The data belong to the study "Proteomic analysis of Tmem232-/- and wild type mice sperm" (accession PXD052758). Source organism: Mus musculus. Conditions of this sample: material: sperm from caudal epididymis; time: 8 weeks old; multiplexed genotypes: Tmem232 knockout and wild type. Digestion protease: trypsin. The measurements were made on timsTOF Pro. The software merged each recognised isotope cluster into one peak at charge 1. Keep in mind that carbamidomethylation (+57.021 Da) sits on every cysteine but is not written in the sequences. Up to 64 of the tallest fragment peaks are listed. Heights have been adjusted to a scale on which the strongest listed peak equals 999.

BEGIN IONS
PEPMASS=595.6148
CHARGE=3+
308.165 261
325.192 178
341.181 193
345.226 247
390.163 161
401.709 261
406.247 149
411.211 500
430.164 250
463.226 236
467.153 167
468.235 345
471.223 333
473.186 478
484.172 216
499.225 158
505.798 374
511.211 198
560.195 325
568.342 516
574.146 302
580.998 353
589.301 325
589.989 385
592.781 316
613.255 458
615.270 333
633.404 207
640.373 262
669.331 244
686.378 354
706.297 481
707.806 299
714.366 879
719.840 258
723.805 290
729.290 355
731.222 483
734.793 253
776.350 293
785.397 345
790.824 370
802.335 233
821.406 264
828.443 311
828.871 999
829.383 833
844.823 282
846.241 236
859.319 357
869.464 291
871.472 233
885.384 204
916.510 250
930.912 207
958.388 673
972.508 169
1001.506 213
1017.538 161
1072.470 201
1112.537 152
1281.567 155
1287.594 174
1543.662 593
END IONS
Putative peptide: KLEDDILVMDDQNSK and a sodium ion in place of a proton (+21.982 Da), position not fixed by the fragments
Est. probability: 90%
Fragment ions:
m/z 430.164: y7++
m/z 473.186: internal LEDD
m/z 592.781: y10++
m/z 613.255: y5+
m/z 707.806: y12++
m/z 714.366: b6+
m/z 776.350: b13++
m/z 828.871: y14++
m/z 859.319: y7+
m/z 958.388: y8+
m/z 1281.567: y11-H2O+
m/z 1543.662: y13+